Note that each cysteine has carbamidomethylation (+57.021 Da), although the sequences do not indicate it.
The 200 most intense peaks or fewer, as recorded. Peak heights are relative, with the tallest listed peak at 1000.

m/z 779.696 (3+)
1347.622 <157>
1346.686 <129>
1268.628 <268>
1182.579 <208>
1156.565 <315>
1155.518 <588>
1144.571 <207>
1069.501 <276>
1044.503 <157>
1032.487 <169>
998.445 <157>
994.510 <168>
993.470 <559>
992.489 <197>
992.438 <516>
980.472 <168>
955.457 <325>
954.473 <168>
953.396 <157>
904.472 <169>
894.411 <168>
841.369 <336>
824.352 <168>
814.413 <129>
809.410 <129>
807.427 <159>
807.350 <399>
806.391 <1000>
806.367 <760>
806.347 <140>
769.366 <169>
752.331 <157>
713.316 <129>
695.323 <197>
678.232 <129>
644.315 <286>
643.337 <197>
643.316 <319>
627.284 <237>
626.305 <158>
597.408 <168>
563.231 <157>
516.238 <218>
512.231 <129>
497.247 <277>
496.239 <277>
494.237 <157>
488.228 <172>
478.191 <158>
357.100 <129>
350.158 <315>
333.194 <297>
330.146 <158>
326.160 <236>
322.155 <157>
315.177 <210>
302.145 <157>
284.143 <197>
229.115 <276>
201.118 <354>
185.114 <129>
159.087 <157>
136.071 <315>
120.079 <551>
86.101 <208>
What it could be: {"VEPLGEDNSGALYWYFYGTR": "highly likely, 90%"}
Modified residues: none
Molecular formula: C109H149N25O33
Explained intensity: 30%
Backbone bonds with an ion: 8 of 19
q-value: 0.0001
Measured neutral mass: 2336.066 Da
Identified fragments:
806.391 y6
1155.518 y8
120.079 imm F
643.316 y5
333.194 y3
229.115 b2
1069.501 b11
1268.628 y9
315.177 y3-H2O
1182.579 b12
992.489 y7
488.228 y7-NH3^2
330.146 internal-NSGA
626.305 y5-NH3
998.445 b10

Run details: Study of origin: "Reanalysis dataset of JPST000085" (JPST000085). Organism(s): Homo sapiens. Sample conditions: strain: 585A1 induced pluripotent stem cell line; material: cells. For digestion, trypsin was used. Which instrument? TripleTOF 5600.